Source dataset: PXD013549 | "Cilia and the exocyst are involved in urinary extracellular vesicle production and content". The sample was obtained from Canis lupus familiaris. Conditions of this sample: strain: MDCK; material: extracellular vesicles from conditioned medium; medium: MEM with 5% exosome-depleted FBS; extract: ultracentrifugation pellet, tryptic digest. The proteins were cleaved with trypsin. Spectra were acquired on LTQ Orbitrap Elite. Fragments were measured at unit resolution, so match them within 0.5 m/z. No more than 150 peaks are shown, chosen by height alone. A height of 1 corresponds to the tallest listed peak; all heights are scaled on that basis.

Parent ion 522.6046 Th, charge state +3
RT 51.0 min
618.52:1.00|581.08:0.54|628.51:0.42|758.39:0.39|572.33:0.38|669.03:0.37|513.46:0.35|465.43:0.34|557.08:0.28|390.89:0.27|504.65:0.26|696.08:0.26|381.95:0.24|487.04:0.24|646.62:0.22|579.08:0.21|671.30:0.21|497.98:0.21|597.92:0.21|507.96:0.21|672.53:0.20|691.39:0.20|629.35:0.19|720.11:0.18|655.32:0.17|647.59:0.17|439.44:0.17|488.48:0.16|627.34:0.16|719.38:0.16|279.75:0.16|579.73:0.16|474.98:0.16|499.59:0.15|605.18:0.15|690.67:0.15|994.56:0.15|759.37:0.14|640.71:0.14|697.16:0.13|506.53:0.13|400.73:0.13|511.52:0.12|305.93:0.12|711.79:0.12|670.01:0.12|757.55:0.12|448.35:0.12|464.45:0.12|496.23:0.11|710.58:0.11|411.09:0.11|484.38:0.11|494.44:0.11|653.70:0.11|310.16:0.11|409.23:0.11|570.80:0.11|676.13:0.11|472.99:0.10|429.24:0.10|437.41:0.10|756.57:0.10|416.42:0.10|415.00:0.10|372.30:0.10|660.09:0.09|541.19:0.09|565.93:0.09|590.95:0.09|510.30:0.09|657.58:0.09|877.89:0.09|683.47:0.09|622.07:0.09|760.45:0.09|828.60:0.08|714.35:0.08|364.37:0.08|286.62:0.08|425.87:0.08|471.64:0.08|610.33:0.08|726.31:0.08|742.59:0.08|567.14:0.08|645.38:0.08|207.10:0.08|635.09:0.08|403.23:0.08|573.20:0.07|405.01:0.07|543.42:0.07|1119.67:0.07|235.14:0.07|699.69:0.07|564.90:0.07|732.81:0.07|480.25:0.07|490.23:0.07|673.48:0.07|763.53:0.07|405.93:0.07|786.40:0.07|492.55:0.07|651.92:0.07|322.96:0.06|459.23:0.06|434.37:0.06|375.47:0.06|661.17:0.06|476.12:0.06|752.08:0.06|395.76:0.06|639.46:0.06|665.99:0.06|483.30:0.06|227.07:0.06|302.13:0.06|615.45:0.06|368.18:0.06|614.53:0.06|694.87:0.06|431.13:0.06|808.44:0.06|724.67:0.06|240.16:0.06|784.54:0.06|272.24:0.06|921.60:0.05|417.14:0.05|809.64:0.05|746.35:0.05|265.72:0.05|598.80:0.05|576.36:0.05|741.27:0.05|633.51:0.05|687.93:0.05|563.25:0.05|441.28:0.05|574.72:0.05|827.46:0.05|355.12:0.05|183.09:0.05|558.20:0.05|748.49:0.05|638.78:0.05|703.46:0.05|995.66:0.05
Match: [Carbamidomethyl]-SRKESYSVYVYK (about even, 45%); SRK[Carbamidomethyl]ESYSVYVYK (less likely, 20%); SRKE[Carbamidomethyl]SYSVYVYK (less likely, 5%); none of these (less likely, 30%)
Same sequence; the site is what is uncertain.
Ion assignments for the first candidate: 310.16 y2 | 409.23 y3 | 572.33 y4 | 671.30 y5 | 758.39 y6 | 921.60 y7 | 504.65 y8 2+ | 429.24 b3 | 279.75 b4 2+ | 645.38 b5 | 808.44 b6 | 448.35 b7 2+ | 994.56 b8 | 497.98 b8 2+ | 628.51 b10 2+ | 710.58 b11 2+ | 627.34 b5-H2O | 573.20 y4 13C | 759.37 y6 13C | 995.66 b8 13C